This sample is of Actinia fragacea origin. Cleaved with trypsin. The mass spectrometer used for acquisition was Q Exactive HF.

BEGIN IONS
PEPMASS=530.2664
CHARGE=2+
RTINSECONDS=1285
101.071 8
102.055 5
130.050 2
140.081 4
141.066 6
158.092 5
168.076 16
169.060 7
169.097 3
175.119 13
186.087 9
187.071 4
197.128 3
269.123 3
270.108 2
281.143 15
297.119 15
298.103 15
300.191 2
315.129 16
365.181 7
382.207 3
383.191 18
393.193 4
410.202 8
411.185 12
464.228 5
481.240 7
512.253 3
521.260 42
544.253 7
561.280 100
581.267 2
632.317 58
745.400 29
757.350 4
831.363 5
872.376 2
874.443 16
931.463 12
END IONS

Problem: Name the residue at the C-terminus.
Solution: R, arginine.

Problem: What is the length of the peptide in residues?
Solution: Number of residues: 10.

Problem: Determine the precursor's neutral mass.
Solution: 1058.518 Da, calculated as (m/z − 1.00728) × 2.

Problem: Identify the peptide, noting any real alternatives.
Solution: QGEIAPASMR
Reliability: very strong

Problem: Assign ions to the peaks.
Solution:
175.119 → y1
393.193 → y3
464.228 → y4
561.280 → y5
281.143 → y5^2
632.317 → y6
745.400 → y7
874.443 → y8
931.463 → y9
186.087 → b2
315.129 → b3
544.253 → y5-NH3
168.076 → b2-H2O
169.060 → b2-NH3
297.119 → b3-H2O
298.103 → b3-NH3
410.202 → b4-H2O
411.185 → b4-NH3
481.240 → b5-H2O
101.071 → a1
158.092 → a2
521.260 → prec-H2O^2
169.097 → int. AP
187.071 → int. GE
102.055 → immonium E

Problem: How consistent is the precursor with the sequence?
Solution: The expected m/z is 530.2662, making the error +0.3 ppm.